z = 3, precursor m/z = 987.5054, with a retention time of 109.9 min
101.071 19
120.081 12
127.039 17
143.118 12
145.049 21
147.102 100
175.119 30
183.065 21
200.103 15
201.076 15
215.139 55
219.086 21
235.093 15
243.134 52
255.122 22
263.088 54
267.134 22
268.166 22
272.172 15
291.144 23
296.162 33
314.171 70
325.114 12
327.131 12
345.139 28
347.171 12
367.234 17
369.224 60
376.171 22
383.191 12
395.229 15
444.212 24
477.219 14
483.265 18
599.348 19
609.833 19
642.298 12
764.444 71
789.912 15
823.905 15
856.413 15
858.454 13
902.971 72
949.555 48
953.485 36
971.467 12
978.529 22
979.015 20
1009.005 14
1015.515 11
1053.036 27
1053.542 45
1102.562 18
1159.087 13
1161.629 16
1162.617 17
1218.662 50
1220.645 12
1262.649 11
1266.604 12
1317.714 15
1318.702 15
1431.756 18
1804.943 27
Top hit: ELAVSEQVAQTPEFGGVGPDGKPLANPPR (high)
Formula: C130H206N36O43; Calculated monoisotopic mass: 2959.5039 Da; Precursor error: -3.2 ppm; Explained intensity: 58%; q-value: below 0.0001; Protein: Uncharacterized protein (CHLRE_07g328750v5, A8IHG3); Measured neutral mass: 2959.494 Da
Fragment annotation: 175.12 [y1]; 272.17 [y2]; 369.22 [y3]; 483.27 [y4]; 764.44 [y7]; 949.56 [y9]; 1161.63 [y11]; 1218.66 [y12]; 609.83 [y12++]; 1317.71 [y13]; 1431.76 [y15]; 789.91 [y16++]; 1804.94 [y18]; 902.97 [y18++]; 953.49 [y19++]; 1053.04 [y21++]; 1102.56 [y22++]; 243.13 [b2]; 314.17 [b3]; 1009.01 [y20-NH3++]; 296.16 [b3-H2O]; 395.23 [b4-H2O]; 215.14 [a2]; 200.10 [internal AQ]; 327.13 [internal GPDG]; 345.14 [internal SEQ]; 444.21 [internal VSEQ]; 101.07 [imm. Q]; 120.08 [imm. F]; 1053.54 [y21++ M+1]

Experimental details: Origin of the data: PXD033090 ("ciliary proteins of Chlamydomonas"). The sample was sourced from Chlamydomonas reinhardtii. Conditions of this sample: strain: 21gr (CC-1690, mt+); genotype: wild type; material: cilia. Proteins were proteolysed with trypsin. Which instrument and fragmentation? Q Exactive HF and HCD.